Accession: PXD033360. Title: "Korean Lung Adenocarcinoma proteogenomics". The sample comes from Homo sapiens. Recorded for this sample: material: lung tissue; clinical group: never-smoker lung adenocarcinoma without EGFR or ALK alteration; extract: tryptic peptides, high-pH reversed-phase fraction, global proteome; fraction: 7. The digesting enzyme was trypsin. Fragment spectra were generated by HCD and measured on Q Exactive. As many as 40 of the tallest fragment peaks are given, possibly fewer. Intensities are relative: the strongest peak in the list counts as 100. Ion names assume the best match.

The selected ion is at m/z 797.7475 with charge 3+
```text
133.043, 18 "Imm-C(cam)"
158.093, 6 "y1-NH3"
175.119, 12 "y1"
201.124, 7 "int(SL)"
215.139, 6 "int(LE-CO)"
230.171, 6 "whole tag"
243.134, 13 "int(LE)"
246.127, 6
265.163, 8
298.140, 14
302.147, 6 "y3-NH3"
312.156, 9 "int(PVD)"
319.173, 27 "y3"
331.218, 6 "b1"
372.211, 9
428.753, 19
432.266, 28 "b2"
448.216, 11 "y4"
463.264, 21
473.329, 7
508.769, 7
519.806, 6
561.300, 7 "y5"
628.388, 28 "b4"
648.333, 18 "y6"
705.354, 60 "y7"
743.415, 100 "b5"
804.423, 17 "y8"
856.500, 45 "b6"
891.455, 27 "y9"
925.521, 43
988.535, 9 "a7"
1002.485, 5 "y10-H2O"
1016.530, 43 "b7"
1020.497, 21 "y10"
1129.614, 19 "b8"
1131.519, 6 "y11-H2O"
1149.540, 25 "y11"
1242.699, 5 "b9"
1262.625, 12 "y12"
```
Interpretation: [+229.1629]-TTPVDLC[+57.0215]LLEESVGSLEGSR
ID confidence: 0.99
Runners-up: none found
Intensity explained: 81%
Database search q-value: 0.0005
Organism: Homo sapiens
Residues the ladder does not order: P3-V4, G18-S19